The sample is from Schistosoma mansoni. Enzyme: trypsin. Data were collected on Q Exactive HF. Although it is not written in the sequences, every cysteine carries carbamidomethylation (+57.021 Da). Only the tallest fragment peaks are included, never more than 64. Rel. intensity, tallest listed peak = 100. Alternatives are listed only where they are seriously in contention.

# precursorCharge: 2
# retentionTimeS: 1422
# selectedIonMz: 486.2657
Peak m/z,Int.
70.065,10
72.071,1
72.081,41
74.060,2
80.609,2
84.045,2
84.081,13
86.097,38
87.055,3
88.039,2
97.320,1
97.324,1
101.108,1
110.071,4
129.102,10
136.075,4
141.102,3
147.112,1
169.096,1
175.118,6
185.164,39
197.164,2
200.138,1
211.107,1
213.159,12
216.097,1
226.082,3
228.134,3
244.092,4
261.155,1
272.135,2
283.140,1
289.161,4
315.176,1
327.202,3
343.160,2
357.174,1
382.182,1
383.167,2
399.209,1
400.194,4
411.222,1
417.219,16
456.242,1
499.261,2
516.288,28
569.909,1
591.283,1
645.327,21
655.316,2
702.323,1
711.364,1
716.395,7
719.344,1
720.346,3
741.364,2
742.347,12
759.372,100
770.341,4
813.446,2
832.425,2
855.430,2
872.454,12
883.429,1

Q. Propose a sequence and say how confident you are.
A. VLNEVQNR
Estimated confidence: almost certain

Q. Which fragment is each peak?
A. 175.118 y1 +R | 289.161 y2 +N | 417.219 y3 +Q | 516.288 y4 +V | 645.327 y5 +E | 759.372 y6 +N | 872.454 y7 +L | 213.159 b2 +VL | 327.202 b3 +N | 456.242 b4 +E | 272.135 y2-NH3 | 399.209 y3-H2O | 400.194 y3-NH3 | 499.261 y4-NH3 | 741.364 y6-H2O | 742.347 y6-NH3 | 855.430 y7-NH3 | 185.164 a2 | 200.138 int. LN-CO | 216.097 int. NE-CO | 226.082 int. NE-H2O | 228.134 int. LN | 244.092 int. NE | 343.160 int. NEV | 357.174 int. LNE | 72.081 immonium V | 84.045 immonium E-H2O | 86.097 immonium L/I | 87.055 immonium N

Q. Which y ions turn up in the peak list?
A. y1, y2, y3, y4, y5, y6 and y7.

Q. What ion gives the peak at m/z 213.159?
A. The m/z 213.159 peak is b2, meaning the first 2 residues (VL), charge 1+.

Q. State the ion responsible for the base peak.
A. The identity of the m/z 759.372 peak is y6: the last 6 residues (NEVQNR), charge 1+.